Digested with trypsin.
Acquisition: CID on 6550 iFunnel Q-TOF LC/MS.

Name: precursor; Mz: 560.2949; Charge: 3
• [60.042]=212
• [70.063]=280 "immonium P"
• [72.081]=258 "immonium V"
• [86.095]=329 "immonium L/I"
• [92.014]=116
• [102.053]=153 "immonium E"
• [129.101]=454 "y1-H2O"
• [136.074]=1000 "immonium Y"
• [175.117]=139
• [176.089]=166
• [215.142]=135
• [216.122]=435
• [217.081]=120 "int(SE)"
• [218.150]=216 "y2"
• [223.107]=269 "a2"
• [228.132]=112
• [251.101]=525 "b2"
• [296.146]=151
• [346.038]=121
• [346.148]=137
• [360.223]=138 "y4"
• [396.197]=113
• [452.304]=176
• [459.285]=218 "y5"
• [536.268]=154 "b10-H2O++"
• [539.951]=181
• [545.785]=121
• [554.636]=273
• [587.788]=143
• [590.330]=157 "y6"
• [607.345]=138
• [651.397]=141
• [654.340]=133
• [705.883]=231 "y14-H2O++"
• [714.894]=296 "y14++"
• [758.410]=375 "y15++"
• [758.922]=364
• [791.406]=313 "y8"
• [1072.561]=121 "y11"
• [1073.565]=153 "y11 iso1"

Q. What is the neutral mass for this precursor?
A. 1677.863 Da, from (m/z − 1.00728) × 3.

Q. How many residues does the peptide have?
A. Its length is 16 residues.

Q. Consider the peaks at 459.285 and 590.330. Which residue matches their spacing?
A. The step is 131.045; methionine (M) has residue mass 131.040 and matches it.

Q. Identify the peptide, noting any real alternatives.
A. YSEVKPALSNMVAAAK - 90%

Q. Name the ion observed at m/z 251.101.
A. mz=251.101; ion=b2; description=the first 2 residues (YS), charge 1+

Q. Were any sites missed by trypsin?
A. There are none.

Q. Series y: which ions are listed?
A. y2, y4, y5, y6, y8, y11, y14 and y15.

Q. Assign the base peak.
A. The peak at m/z 136.074 comes from immonium Y, that is, the immonium ion of tyrosine.